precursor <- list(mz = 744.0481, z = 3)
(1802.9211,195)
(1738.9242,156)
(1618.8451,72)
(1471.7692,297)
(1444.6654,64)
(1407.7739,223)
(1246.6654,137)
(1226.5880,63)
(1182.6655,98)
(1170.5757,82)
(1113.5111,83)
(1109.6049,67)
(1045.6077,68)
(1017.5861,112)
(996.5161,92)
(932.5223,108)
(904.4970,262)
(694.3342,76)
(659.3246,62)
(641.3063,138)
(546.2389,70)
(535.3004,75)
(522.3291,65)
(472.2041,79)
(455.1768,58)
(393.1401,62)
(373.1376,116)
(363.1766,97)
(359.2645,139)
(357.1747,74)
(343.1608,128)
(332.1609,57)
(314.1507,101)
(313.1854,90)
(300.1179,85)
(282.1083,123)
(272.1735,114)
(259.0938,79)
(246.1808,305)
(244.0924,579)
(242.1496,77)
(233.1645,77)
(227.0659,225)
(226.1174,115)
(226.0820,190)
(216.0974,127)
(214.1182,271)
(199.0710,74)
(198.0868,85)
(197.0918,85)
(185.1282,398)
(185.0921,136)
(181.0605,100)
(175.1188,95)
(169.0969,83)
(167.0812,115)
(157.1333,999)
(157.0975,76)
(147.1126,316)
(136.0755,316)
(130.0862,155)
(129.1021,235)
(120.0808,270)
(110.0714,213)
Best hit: ALQDPSFPQHLAM[Oxidation]QQYIVK [99%]
Modified residues: oxidation on M13
Molecular formula: C101H156N26O29S
Calculated mass: 2229.1252 Da
Precursor error: -1.2 ppm
Share of listed intensity explained: 70%
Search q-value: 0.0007
Precursor neutral mass: 2229.122 Da
Order not shown by the fragments: A1-L2, P5-S6, P8-Q9, A12-Q15
Assigned peaks: 147.1126: y1+ | 246.1808: y2+ | 359.2645: y3+ | 522.3291: y4+ | 996.5161: y8+ | 1109.6049: y9+ | 1246.6654: y10+ | 1471.7692: y12+ | 1618.8451: y13+ | 1802.9211: y15+ | 185.1282: b2+ | 313.1854: b3+ | 129.1021: y1-H2O+ | 130.0862: y1-NH3+ | 932.5223: y8-CH4SO+ | 1045.6077: y9-CH4SO+ | 1182.6655: y10-CH4SO+ | 1407.7739: y12-CH4SO+ | 1738.9242: y15-CH4SO+ | 157.1333: a2+ | 157.0975: int(PS-CO) | 167.0812: int(PS-H2O) | 185.0921: int(PS) | 216.0974: int(QD-CO) | 226.1174: int(PQ) | 242.1496: int(LQ) | 244.0924: int(QD) | 282.1083: int(DPS-H2O) | 300.1179: int(DPS) | 314.1507: int(PSF-H2O) | 332.1609: int(PSF) | 357.1747: int(LQD) | 363.1766: int(PQH) | 694.3342: int(PSFPQH) | 110.0714: immonium H | 120.0808: immonium F | 136.0755: immonium Y

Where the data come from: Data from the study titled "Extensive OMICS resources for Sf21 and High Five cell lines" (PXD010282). The study's record names Spodoptera frugiperda and Trichoplusia ni. Recorded for this sample: strain: Sf21; material: cells; extract: tryptic peptides, high pH reversed-phase prefractionated; method: MaxQuant Andromeda peak list, HCD FTMS. Digestion was done with trypsin. Note that fragments of known charge are reported as if singly charged.